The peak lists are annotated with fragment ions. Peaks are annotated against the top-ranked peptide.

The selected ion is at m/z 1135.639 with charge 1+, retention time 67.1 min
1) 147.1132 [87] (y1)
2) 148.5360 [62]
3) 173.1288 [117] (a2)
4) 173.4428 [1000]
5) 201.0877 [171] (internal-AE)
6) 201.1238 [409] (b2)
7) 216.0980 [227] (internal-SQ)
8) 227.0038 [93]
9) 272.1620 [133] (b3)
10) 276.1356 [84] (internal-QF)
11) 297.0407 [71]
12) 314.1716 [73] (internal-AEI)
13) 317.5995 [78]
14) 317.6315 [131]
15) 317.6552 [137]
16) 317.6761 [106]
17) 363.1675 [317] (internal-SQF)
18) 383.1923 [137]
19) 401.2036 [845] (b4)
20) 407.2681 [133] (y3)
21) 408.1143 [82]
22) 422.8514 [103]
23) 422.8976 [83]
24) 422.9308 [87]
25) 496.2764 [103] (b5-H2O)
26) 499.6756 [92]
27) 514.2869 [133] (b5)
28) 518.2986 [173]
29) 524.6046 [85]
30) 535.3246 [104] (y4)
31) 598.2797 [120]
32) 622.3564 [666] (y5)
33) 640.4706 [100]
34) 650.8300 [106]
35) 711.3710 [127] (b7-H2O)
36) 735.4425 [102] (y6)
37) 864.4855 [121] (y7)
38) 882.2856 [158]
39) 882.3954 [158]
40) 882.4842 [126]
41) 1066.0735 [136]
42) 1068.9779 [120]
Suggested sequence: TVAEISQFLK - 0.99
Modified residues: none
Formula: C52H86N12O16
Residues whose order the peaks leave open: T1-V2, F8-L9

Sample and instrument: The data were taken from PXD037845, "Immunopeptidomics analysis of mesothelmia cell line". The biological material was derived from Homo sapiens. The peptides went into the measurement without being digested by a protease. Instrument used: Orbitrap Fusion.